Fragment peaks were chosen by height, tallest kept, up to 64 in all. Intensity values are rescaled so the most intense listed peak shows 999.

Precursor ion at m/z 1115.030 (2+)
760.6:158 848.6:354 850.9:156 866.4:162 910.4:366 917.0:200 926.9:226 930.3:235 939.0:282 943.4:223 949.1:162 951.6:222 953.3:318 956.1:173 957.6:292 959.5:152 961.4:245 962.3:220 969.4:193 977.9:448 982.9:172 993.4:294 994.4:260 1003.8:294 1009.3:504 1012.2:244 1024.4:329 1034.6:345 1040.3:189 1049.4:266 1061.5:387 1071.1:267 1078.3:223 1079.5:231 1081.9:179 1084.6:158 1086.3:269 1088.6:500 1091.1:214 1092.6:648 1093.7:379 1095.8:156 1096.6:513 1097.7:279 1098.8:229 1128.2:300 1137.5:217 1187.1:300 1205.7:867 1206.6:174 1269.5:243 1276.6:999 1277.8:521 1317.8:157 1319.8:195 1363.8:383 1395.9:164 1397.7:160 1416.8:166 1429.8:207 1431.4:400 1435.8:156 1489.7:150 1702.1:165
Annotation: b12 = 1276.6 | b11 = 1205.7 | b10 = 1092.6 | b12 isotope = 1277.8 | b13 = 1363.8 | b10 isotope = 1093.7 | y11 = 1024.4 | y10 = 953.3 | b9 = 993.4 | y12 = 1137.5 | b11 isotope = 1206.6 | b14-H2O = 1416.8 | y9 = 866.4
Top hit: LGESHLENLVLASADDETSASA
Assignment confidence: weak
Measured neutral mass: 2228.045 Da

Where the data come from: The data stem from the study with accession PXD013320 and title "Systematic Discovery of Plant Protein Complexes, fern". Biological source: Ceratopteris richardii. enzyme=trypsin. The peptides were measured on Orbitrap Fusion. Fragment masses are of low resolution, good to about 0.5 m/z.